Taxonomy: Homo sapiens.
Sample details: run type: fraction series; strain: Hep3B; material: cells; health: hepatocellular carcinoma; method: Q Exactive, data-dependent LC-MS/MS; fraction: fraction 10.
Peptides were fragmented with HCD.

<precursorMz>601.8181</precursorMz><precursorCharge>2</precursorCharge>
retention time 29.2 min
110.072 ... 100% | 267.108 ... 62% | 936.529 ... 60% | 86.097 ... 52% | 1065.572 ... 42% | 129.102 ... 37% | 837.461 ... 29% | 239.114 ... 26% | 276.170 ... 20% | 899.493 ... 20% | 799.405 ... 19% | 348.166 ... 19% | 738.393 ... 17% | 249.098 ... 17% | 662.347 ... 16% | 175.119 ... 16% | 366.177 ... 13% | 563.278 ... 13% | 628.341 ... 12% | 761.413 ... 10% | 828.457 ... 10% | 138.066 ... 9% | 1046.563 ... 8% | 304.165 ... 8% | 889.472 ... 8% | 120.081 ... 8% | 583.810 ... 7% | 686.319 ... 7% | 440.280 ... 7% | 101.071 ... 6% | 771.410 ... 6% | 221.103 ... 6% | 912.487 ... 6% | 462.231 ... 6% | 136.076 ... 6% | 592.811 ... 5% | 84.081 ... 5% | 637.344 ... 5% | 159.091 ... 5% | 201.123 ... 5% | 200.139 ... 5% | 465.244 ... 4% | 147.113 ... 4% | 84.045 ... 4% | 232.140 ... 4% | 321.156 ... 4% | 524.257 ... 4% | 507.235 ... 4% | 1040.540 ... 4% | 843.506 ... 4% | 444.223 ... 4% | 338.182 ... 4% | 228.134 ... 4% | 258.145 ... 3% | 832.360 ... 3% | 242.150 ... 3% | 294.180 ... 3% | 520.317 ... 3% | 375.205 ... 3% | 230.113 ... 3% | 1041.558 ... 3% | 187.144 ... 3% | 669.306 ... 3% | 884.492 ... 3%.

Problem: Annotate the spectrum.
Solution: 110.072 = immonium H, 267.108 = b2, 936.529 = y7, 86.097 = immonium L/I, 1065.572 = y8, 837.461 = y6, 239.114 = a2, 348.166 = b3-H2O, 738.393 = y5, 249.098 = b2-H2O, 175.119 = y1, 366.177 = b3, 136.076 = immonium Y, 592.811 = prec-H2O^2, 637.344 = y4, 159.091 = immonium W, 201.123 = int. VT, 465.244 = b4, 84.045 = immonium E-H2O, 321.156 = y2-NH3, 524.257 = y3, 507.235 = y3-NH3, 338.182 = y2

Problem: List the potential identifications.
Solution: HEVVTLWYR
P(correct): 99%
Alternatives: none

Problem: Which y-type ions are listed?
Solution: y1, y2, y3, y4, y5, y6, y7 and y8.

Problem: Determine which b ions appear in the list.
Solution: b2, b3 and b4.

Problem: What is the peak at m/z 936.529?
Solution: m/z 936.529 = y7; the last 7 residues (VVTLWYR), charge 1+.